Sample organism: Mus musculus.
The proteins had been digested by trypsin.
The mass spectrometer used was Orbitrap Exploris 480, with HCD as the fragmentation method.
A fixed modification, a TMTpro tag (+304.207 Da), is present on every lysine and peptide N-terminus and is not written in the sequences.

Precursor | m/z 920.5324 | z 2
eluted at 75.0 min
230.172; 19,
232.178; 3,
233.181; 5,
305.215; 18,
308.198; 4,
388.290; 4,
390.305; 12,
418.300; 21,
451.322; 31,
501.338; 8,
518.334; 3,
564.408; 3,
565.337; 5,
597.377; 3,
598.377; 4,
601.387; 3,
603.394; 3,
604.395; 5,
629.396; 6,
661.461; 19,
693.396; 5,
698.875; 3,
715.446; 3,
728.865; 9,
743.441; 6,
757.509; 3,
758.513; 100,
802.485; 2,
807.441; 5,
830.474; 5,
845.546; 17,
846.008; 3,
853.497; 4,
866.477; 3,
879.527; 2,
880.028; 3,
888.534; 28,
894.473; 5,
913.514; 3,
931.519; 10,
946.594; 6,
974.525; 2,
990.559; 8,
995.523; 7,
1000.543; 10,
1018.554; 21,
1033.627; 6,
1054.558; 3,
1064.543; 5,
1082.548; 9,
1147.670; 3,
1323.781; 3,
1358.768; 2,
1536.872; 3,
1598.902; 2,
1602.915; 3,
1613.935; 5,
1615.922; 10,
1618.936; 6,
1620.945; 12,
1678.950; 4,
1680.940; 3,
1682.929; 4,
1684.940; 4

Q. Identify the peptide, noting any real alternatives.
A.
#1 LM[Oxidation]QNSTSPPLK	99%

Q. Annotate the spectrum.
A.
- whole tag, 305.215
- int(PPL), 308.198
- a1, 390.305
- b1, 418.300
- y1, 451.322
- b2-CH4SO, 501.338
- y2, 564.408
- b2, 565.337
- b3-CH4SO, 629.396
- y3, 661.461
- b3, 693.396
- b4-CH4SO, 743.441
- y4, 758.513
- b4, 807.441
- b5-CH4SO, 830.474
- y5, 845.546
- a5, 866.477
- prec-CH4SO++, 888.534
- b5, 894.473
- b6-CH4SO, 931.519
- y6, 946.594
- b6, 995.523
- b7-CH4SO, 1018.554
- y7, 1033.627
- a7, 1054.558
- b7-H2O, 1064.543
- b7, 1082.548
- y8, 1147.670
- y10-CH4SO, 1358.768

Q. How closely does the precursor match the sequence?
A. Error +4.4 ppm vs. calculated m/z 920.5283.